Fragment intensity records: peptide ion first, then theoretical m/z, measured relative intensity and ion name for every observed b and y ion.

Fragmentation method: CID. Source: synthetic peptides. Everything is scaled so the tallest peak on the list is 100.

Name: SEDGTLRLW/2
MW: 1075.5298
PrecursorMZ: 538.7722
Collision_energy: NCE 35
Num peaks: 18
205.097 27 y1
217.082 38 b2
318.181 31 y2
332.109 16 b3
380.185 1 b7++
389.130 4 b4
430.735 3 y7++
436.727 5 b8++
474.282 37 y3
490.178 11 b5
495.256 2 y8++
587.366 45 y4
603.262 6 b6
688.414 12 y5
745.436 31 y6
759.363 44 b7
860.462 100 y7
872.447 64 b8

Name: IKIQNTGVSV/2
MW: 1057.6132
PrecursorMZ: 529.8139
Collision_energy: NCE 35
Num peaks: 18
205.118 48 y2
242.186 15 b2
304.187 2 y3
355.270 8 b3
361.208 4 y4
427.758 4 b8++
462.256 36 y5
471.274 47 b9++
483.329 30 b4
576.299 31 y6
597.372 11 b5
698.420 11 b6
704.357 8 y7
755.441 3 b7
817.441 32 y8
854.509 100 b8
941.541 13 b9
945.536 1 y9

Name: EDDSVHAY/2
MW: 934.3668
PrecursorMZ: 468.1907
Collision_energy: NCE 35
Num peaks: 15
182.081 19 y1
245.077 2 b2
253.118 12 y2
342.135 19 b6++
346.156 8 y6++
360.104 1 b3
377.654 13 b7++
390.177 100 y3
403.669 1 y7++
447.136 2 b4
489.246 42 y4
576.278 29 y5
683.263 1 b6
691.305 12 y6
754.300 4 b7

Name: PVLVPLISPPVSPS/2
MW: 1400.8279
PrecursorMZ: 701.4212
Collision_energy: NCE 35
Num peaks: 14
203.103 2 y2
290.135 3 y3
310.213 5 b3
409.281 12 b4
583.309 31 y6
619.418 5 b6
670.341 100 y7
732.502 95 b7
783.425 3 y8
819.534 32 b8
993.562 22 y10
1092.630 1 y11
1112.708 8 b11
1199.740 14 b12

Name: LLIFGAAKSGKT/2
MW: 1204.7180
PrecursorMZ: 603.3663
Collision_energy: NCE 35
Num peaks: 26
227.175 36 b2
248.160 2 y2
296.177 5 y6++
340.259 31 b3
360.206 3 y8++
392.214 6 y4
433.740 19 y9++
451.279 1 b9++
479.790 1 b10++
487.328 13 b4
490.282 100 y10++
520.309 11 y5
543.837 86 b11++
544.349 24 b5
546.824 12 y11++
591.346 31 y6
615.386 8 b6
662.383 11 y7
686.424 11 b7
719.405 81 y8
814.519 10 b8
866.473 86 y9
901.551 6 b9
958.572 8 b10
979.557 26 y10
1086.667 6 b11

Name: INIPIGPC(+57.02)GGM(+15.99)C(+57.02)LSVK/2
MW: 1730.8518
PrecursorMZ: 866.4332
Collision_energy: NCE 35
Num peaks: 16
333.213 1 y3
341.218 3 b3
438.271 2 b4
551.355 4 b5
562.748 1 y10++
591.259 5 y11++
608.377 3 b6
696.328 100 y13++
753.363 26 y6
810.385 2 y7
1124.490 8 y10
1181.511 18 y11
1294.595 1 y12
1391.648 15 y13
1399.653 2 b13
1585.754 2 b15

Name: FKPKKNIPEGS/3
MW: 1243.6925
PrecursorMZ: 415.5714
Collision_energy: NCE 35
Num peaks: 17
163.071 9 y2
251.163 1 b4++
276.171 29 b2
315.210 4 b5++
372.232 13 b6++
373.223 3 b3
389.167 16 y4
428.774 18 b7++
436.745 1 y8++
477.300 14 b8++
485.272 83 y9++
501.318 3 b4
502.251 7 y5
541.821 53 b9++
549.319 8 y10++
570.332 100 b10++
856.540 2 b7

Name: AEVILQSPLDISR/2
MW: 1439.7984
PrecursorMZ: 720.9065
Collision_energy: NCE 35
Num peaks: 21
262.151 8 y2
300.155 4 b3
375.235 6 y3
413.239 18 b4
490.262 6 y4
514.790 2 y9++
526.324 25 b5
571.332 1 y10++
603.346 2 y5
620.867 2 y11++
654.382 33 b6
685.388 2 y12++
700.399 53 y6
741.414 12 b7
787.431 100 y7
915.489 57 y8
951.551 3 b9
1028.573 41 y9
1066.578 10 b10
1179.662 13 b11
1266.694 3 b12

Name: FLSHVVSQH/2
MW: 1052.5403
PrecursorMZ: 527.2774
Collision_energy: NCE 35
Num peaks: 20
156.077 15 y1
243.129 1 b4++
261.160 16 b2
284.135 3 y2
342.197 3 b6++
348.192 9 b3
353.685 25 y6++
371.167 35 y3
397.201 100 y7++
449.743 90 b8++
453.743 28 y8++
470.236 58 y4
485.251 35 b4
569.304 44 y5
584.319 43 b5
683.388 43 b6
706.363 19 y6
770.420 9 b7
793.395 68 y7
898.478 30 b8

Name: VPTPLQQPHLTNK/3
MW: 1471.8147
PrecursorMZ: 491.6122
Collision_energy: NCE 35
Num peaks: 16
197.128 4 b2
298.176 7 b3
355.203 2 y6++
362.203 1 y3
475.287 4 y4
483.262 13 y8++
499.775 1 b9++
539.804 7 y9++
588.330 100 y10++
606.840 1 b11++
612.346 2 y5
636.372 2 b6
638.854 53 y11++
663.862 4 b12++
687.380 20 y12++
709.399 4 y6

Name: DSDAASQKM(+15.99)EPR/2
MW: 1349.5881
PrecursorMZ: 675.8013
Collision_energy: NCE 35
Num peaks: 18
272.172 58 y2
318.093 10 b3
389.130 10 b4
401.214 6 y3
446.221 6 y7++
460.167 13 b5
481.740 13 y8++
517.258 74 y9++
547.199 6 b6
548.250 26 y4
574.772 19 y10++
618.288 100 y11++
804.403 13 y6
891.435 48 y7
950.388 6 b9
962.472 16 y8
1033.510 3 y9
1079.431 42 b10

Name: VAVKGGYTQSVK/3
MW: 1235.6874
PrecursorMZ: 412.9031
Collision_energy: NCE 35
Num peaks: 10
171.113 7 b2
281.663 2 y5++
333.213 1 y3
461.272 3 y4
484.264 5 y9++
533.798 100 y10++
562.320 3 y5
569.317 74 y11++
675.382 2 b7
839.426 3 y8

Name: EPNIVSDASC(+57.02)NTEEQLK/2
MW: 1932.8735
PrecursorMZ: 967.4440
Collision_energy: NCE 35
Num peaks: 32
388.255 4 y3
454.230 2 b4
517.298 10 y4
553.298 6 b5
554.751 1 y9++
640.330 2 b6
646.341 7 y5
647.783 2 y11++
691.299 1 y12++
740.833 3 y13++
747.388 9 y6
755.357 3 b7
797.375 2 y14++
826.394 5 b8
854.396 3 y15++
861.431 14 y7
902.923 4 y16++
913.426 3 b9
1021.462 22 y8
1073.457 2 b10
1108.494 49 y9
1179.531 27 y10
1187.500 1 b11
1288.547 1 b12
1294.558 26 y11
1381.590 100 y12
1417.590 2 b13
1480.658 31 y13
1546.633 2 b14
1593.742 2 y14
1674.691 2 b15
1787.775 1 b16

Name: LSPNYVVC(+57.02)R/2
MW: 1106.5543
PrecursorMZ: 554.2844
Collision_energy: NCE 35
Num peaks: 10
201.123 2 b2
335.150 1 y2
434.218 3 y3
454.226 100 y7++
497.742 2 y8++
533.286 3 y4
575.282 1 b5
674.351 2 b6
696.350 2 y5
907.445 7 y7